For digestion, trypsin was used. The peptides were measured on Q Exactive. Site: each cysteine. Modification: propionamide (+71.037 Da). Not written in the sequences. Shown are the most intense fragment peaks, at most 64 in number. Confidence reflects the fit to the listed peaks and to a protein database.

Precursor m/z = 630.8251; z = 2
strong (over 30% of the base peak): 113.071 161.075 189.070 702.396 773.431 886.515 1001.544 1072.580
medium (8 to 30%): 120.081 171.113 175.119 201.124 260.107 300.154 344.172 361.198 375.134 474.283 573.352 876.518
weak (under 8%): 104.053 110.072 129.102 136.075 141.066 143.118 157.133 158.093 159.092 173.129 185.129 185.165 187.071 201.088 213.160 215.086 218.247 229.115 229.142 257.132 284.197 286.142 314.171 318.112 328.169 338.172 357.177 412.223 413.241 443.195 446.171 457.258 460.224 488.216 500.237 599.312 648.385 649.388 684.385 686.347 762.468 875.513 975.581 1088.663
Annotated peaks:
175.119: y1 +R
361.198: y2 +W
474.283: y3 +L
573.352: y4 +V
702.396: y5 +E
773.431: y6 +A
886.515: y7 +I
1001.544: y8 +D
1072.580: y9 +A
189.070: b2 +GM
260.107: b3 +A
375.134: b4 +D
488.216: b5 +I
158.093: y1-17
344.172: y2-17
457.258: y3-17
684.385: y5-18
161.075: a2
460.224: a5
157.133: IA-28 internal
185.129: IA internal
185.165: VL-28 internal
187.071: AD internal
201.088: AE internal
213.160: VL internal
300.154: ADI internal
314.171: IAE internal
318.112: MAD internal
413.241: IAEV internal
104.053: immonium M
159.092: immonium W
Proposed sequence: GMADIAEVLWR, probability 99%
Molecular formula: C56H89N15O16S
Theoretical neutral mass: 1259.6332 Da
Mass error: +1.9 ppm
Bond coverage: 9 of 10
Neutral mass: 1259.636 Da
Specificity: one end was not made by the enzyme
Order not fixed by the main ion series: G1-M2